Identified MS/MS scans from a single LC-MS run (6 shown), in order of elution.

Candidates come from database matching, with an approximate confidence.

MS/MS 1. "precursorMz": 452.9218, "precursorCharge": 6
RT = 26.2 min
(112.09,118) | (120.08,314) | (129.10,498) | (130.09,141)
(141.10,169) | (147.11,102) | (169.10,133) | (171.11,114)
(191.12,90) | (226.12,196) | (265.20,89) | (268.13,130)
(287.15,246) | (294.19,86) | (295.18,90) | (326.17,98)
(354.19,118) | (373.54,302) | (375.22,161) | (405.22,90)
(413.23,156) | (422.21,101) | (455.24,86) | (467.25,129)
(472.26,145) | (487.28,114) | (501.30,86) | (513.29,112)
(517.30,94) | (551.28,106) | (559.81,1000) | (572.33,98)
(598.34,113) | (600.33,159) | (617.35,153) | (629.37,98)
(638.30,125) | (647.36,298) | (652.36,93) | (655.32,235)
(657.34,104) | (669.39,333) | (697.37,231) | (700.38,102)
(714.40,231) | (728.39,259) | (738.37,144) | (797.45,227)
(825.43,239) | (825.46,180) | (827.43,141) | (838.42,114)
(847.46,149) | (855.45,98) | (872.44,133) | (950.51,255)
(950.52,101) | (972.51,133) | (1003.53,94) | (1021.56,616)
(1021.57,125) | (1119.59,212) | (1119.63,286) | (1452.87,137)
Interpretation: NPRTGETVKVKPTSVPAFRPGAQFK
Estimated confidence: 90%
Lower-ranked matches: none found
Peak assignments: 147.11 = y1, 294.19 = y2, 647.36 = y6, 950.52 = y8, 1021.56 = y9, 559.81 = y10^2, 373.54 = y10^3, 655.32 = b6, 855.45 = b8, 129.10 = y1-H2O, 130.09 = y1-NH3, 405.22 = y3-NH3, 467.25 = y8-NH3^2, 638.30 = b6-NH3, 738.37 = b7-H2O, 838.42 = b8-NH3, 375.22 = internal-AFR, 112.09 = imm(R-NH3), 120.08 = imm(F)

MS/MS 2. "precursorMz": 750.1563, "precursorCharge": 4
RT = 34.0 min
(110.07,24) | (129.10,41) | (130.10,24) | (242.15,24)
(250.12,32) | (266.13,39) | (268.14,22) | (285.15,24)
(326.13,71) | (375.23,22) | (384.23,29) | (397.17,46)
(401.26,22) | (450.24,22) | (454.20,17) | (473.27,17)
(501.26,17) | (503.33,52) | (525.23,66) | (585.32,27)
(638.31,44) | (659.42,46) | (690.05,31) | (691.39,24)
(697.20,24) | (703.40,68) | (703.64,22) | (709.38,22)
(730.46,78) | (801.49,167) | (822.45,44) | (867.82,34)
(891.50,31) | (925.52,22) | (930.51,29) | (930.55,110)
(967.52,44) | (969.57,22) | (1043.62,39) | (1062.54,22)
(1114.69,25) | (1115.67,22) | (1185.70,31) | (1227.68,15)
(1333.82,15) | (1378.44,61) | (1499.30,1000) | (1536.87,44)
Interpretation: MGHAGAIIAGGKGTADEKFAALEAAGVKTVR
Estimated confidence: 90%
Lower-ranked matches: none found
Peak assignments: 375.23 = y3, 503.33 = y4, 659.42 = y6, 730.46 = y7, 801.49 = y8, 401.26 = y8^2, 930.55 = y9, 1043.62 = y10, 1185.70 = y12, 967.52 = y19^2, 867.82 = y27^3, 891.50 = y28^3, 326.13 = b3, 397.17 = b4, 454.20 = b5, 525.23 = b6, 638.31 = b7, 822.45 = b9, 930.51 = y18-NH3^2, 110.07 = imm(H)

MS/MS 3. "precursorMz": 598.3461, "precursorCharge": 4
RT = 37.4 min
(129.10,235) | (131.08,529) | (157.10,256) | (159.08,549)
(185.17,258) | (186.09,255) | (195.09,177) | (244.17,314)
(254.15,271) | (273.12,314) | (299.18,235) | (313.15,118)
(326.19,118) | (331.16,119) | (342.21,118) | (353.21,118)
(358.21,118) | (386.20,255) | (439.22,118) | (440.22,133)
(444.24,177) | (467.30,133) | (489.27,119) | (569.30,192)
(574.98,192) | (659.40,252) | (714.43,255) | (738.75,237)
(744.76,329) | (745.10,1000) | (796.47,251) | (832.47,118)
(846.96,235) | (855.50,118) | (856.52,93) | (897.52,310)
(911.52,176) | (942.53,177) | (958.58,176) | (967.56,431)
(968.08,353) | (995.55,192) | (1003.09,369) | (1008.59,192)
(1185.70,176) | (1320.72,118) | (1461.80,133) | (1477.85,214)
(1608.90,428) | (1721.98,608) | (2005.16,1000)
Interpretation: SANIALVLYKDGERRYILAPK
Estimated confidence: 90%
Lower-ranked matches: none found
Peak assignments: 244.17 = y2, 1608.90 = y13, 1721.98 = y14, 967.56 = y16^2, 2005.16 = y17, 1003.09 = y17^2, 744.76 = y19^3, 159.08 = b2, 273.12 = b3, 386.20 = b4, 958.58 = y16-H2O^2, 439.22 = b5-H2O, 131.08 = a2, 358.21 = a4

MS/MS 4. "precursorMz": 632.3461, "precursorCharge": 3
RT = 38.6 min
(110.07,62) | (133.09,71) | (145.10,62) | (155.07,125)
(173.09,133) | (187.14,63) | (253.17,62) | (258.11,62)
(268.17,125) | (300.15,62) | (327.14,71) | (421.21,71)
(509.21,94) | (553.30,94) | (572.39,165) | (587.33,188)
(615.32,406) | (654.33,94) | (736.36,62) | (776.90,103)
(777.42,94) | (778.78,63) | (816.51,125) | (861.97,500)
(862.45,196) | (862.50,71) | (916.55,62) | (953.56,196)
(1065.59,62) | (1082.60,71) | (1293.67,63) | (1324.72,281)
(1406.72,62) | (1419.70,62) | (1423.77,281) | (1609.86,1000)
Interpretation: ATLGEVGNAEHMLRVLGK
Estimated confidence: 90%
Lower-ranked matches: none found
Peak assignments: 572.39 = y5, 816.51 = y7, 953.56 = y8, 1082.60 = y9, 1324.72 = y12, 1423.77 = y13, 1609.86 = y15, 861.97 = y16^2, 1065.59 = y9-NH3, 268.17 = b3-H2O, 553.30 = b6-H2O, 145.10 = a2, 110.07 = imm(H)

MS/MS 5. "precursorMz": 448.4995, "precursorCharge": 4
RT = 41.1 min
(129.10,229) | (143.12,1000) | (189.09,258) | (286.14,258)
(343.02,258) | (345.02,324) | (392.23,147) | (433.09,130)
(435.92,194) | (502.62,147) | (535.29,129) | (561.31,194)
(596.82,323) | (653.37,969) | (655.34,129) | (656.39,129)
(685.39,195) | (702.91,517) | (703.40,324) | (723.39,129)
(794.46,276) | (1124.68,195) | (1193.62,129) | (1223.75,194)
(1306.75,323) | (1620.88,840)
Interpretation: GIDTVLAELRARGEKY
Estimated confidence: 90%
Lower-ranked matches: none found
Peak assignments: 723.39 = y6, 561.31 = y9^2, 596.82 = y10^2, 653.37 = y11^2, 435.92 = y11^3, 702.91 = y12^2, 502.62 = y13^3, 1620.88 = y14, 286.14 = b3, 143.12 = a2

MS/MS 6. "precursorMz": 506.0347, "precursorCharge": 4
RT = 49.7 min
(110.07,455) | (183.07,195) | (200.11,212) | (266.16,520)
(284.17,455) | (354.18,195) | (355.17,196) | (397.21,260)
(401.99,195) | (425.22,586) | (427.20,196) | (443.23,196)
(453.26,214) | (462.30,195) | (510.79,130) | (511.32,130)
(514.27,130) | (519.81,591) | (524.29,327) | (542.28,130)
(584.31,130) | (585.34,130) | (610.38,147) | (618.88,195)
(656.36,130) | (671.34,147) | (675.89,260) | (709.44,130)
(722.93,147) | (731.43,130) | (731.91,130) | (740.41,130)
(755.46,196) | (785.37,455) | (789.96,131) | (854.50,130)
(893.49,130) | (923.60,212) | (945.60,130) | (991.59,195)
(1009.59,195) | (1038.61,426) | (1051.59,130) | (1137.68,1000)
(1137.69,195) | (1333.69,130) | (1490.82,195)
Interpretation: QATAAVENVVDTIVRAVHK
Estimated confidence: 99%
Lower-ranked matches: none found
Peak assignments: 284.17 = y2, 610.38 = y5, 709.44 = y6, 462.30 = y8^2, 1038.61 = y9, 519.81 = y9^2, 1137.68 = y10, 618.88 = y11^2, 675.89 = y12^2, 740.41 = y13^2, 789.96 = y14^2, 671.34 = b7, 785.37 = b8, 510.79 = y9-H2O^2, 731.43 = y13-H2O^2, 731.91 = y13-NH3^2, 183.07 = b2-NH3, 354.18 = b4-H2O, 355.17 = b4-NH3, 524.29 = b6-H2O, 110.07 = imm(H)

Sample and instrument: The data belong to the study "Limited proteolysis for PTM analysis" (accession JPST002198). Enzyme: trypsin. Spectrometer: TripleTOF 5600.